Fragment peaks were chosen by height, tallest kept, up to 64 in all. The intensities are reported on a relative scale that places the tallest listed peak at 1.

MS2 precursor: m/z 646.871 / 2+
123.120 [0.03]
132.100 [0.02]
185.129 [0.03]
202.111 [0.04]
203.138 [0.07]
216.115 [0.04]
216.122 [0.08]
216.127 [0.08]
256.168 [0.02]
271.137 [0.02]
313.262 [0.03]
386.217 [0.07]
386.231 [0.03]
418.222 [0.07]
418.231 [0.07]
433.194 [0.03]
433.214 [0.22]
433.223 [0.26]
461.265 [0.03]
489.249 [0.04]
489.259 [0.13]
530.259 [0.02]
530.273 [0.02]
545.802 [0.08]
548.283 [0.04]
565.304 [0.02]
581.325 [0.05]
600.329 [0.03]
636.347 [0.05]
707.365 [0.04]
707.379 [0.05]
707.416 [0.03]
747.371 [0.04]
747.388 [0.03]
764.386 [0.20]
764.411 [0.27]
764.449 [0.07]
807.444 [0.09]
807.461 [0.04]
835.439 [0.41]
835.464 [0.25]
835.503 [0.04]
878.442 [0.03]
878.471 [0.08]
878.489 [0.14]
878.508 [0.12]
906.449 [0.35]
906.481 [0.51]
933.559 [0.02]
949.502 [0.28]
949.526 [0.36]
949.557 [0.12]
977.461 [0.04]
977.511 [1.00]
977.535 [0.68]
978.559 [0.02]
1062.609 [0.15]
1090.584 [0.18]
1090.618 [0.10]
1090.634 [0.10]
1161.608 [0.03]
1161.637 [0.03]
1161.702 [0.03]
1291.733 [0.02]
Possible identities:
1. [Gln->pyro-Glu]-QPLRSAAGAAALAL - confident, 99%
Modifications: cyclisation to pyroglutamate on the N-terminus | Molecular formula: C57H97N17O17 | Calculated mass: 1291.7248 Da | Matched intensity: 41% | Bond coverage: 9 of 13 | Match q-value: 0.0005
Labelled peaks: 132.100 -> y1, 185.129 -> y2-18, 203.138 -> y2, 271.137 -> internal AAGA, 418.222 -> b9^2, 489.259 -> b11^2, 545.802 -> b12^2, 548.283 -> b5-17, 565.304 -> b5, 581.325 -> b13^2, 636.347 -> b6, 707.379 -> b7, 747.371 -> b8-17, 764.411 -> b8, 807.444 -> a9, 835.439 -> b9, 906.481 -> b10, 977.511 -> b11, 1090.584 -> b12, 1161.637 -> b13

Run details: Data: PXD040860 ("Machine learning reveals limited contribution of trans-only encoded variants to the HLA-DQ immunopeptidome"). The sample originates from Homo sapiens. Recorded for this sample: run type: fraction series; strain: IHW09090; material: HLA-homozygous B lymphoblastoid cells; medium: RPMI with 15% fetal bovine serum and sodium pyruvate; extract: HLA-DQ-bound peptides (SPVL3 antibody affinity eluate); fraction: RP-HPLC fraction 24. No digest: the peptides were measured without adding a protease. The instrument in this experiment was TripleTOF 5600.